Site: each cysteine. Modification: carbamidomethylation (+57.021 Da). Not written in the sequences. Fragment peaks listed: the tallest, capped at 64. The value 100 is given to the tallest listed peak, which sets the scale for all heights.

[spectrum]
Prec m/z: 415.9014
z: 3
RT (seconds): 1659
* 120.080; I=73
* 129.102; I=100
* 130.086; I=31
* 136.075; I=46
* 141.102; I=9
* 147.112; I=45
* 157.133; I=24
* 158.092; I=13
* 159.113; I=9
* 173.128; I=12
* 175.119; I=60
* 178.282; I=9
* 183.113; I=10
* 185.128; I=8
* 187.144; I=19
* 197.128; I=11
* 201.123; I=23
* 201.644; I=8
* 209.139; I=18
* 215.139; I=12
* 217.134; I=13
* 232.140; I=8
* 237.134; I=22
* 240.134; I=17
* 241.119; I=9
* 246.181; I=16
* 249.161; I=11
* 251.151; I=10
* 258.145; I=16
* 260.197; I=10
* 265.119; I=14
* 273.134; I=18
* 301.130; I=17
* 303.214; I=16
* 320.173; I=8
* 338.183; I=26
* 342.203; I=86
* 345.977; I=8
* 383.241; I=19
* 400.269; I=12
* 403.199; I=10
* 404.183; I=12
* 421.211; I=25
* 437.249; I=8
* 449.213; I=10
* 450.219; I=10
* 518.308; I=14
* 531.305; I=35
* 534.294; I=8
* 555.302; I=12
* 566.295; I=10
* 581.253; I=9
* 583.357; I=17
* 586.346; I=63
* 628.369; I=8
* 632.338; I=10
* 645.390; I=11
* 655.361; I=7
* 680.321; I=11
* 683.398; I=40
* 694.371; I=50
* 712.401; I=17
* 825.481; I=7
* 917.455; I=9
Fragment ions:
m/z 129.102: y1-H2O
m/z 130.086: y1-NH3
m/z 136.075: immonium Y
m/z 147.112: y1
m/z 240.134: b2-H2O
m/z 241.119: b2-NH3
m/z 246.181: y2
m/z 258.145: b2
m/z 320.173: internal SLH-H2O
m/z 338.183: internal SLH
m/z 383.241: y3
m/z 403.199: b3-H2O
m/z 404.183: b3-NH3
m/z 421.211: b3
m/z 437.249: internal SLHV
m/z 534.294: b4
m/z 583.357: y5
m/z 712.401: y6
m/z 825.481: y7
Best match: KEYLESLHVK (confidence 0.99)
Elemental formula: C57H92N14O17 | Precursor error: +4.7 ppm | Bonds covered: 7 of 9 | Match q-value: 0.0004 | Measured neutral mass: 1244.682 Da

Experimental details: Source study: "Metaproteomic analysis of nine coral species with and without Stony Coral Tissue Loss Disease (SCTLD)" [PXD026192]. Metaproteomic survey of the coral holobiont in nine reef-building coral species sampled as apparently healthy colonies or colonies with Stony Coral Tissue Loss Disease (SCTLD), to find molecular traits of disease progression shared across species. The runs here cover six species. The protein sample was treated with trypsin for digestion. Source instrument: Orbitrap Fusion Lumos.